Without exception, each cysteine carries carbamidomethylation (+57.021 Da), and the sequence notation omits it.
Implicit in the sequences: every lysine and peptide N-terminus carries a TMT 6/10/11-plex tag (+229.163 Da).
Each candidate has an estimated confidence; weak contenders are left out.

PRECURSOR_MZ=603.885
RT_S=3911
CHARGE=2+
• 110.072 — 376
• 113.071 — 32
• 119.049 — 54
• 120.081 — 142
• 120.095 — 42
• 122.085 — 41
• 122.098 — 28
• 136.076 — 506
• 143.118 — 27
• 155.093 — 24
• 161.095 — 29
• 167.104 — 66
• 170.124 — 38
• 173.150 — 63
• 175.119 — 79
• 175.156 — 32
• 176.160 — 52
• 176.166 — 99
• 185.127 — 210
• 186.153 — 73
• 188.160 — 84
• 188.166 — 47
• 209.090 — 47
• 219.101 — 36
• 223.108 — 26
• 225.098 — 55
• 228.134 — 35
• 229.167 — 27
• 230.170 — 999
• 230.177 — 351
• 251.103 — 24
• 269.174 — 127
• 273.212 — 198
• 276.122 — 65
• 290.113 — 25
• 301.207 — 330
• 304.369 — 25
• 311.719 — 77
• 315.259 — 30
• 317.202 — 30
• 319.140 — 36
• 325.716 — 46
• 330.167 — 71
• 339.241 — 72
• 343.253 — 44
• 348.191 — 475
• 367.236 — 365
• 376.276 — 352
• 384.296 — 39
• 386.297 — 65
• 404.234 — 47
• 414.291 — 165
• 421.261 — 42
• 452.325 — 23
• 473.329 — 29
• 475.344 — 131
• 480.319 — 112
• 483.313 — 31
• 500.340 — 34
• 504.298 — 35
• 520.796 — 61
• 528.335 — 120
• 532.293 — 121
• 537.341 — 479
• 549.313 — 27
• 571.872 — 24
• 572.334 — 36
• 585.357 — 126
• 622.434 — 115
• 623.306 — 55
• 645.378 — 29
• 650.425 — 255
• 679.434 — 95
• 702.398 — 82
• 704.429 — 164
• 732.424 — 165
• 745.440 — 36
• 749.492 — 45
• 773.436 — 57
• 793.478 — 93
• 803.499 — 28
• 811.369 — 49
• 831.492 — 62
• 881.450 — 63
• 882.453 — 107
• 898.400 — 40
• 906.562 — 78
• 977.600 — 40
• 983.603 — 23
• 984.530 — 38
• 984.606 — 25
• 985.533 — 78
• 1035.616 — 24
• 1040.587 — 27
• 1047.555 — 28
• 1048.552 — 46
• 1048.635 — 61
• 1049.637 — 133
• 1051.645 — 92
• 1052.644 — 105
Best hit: ALNGFVK - firm
Modifications: only the fixed ones | Elemental formula: C51[13C]8H97N11[15N]2O13 | Calculated monoisotopic mass: 1205.7538 Da | Protein's organism: Homo sapiens
Fragment matches:
376.276,y1
475.344,y2
679.434,y4
793.478,y5
906.562,y6
301.207,b1
414.291,b2
528.335,b3
585.357,b4
732.424,b5
831.492,b6
273.212,a1
386.297,a2
500.340,a3
704.429,a5
803.499,a6
319.140,internal NGF
120.081,immonium F
230.170,intact tag

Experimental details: Source species: Homo sapiens. Sample details: run type: fraction series; material: cells; fraction: 7. The peptides result from digestion with trypsin. Which instrument and fragmentation? Q Exactive HF and HCD.